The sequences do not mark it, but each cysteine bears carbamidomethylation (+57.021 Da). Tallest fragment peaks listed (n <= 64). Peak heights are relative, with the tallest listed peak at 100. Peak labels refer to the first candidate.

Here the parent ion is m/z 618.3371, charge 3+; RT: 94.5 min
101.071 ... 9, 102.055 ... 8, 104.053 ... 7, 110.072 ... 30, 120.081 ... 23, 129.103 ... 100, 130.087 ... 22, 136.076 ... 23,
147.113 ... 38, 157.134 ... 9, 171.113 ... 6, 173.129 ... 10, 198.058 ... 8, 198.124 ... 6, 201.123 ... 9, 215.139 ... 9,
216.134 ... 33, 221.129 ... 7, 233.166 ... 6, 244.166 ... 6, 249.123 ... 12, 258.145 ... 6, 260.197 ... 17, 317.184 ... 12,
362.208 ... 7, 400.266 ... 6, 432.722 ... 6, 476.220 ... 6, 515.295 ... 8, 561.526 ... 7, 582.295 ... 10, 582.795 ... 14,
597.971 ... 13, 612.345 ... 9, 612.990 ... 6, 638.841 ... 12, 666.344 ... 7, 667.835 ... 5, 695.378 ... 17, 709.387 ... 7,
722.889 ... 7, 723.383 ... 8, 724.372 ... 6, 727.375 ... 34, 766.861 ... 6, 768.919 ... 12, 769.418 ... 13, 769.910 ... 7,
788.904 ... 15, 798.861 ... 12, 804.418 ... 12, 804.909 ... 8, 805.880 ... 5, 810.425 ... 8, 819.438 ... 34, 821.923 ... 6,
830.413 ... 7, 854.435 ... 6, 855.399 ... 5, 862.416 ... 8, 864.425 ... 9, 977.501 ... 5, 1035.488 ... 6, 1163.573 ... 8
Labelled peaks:
* 102.055 = immonium E
* 110.072 = immonium H
* 120.081 = immonium F
* 129.103 = y1-H2O
* 130.087 = y1-NH3
* 147.113 = y1
* 171.113 = internal IG
* 198.124 = b2-H2O
* 216.134 = b2
* 221.129 = internal TF-CO
* 244.166 = y2
* 249.123 = internal TF
* 317.184 = b3
* 362.208 = internal TFI
* 400.266 = y3
* 432.722 = y7 2+
* 515.295 = y4
* 582.295 = y10 2+
* 582.795 = y10 2+ isotope
* 612.345 = b11 2+
* 638.841 = y11 2+
* 695.378 = y12 2+
* 727.375 = y6
* 768.919 = y13 2+
* 769.418 = y13 2+ isotope
* 810.425 = y14-H2O 2+
* 819.438 = y14 2+
* 864.425 = y7
* 1163.573 = y10
Assignment: SKTFIIGELHPDDRPK, secure, 99%
Modifications: none; Precursor mass error: +2.8 ppm; Explained intensity: 64%; Protein's organism: Homo sapiens; Neutral mass: 1851.989 Da; Residues whose order the peaks leave open: S1-K2, G7-L9

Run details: The biological material was derived from Homo sapiens. The sample: method: Q Exactive, LC-MS/MS. Which fragmentation method? HCD.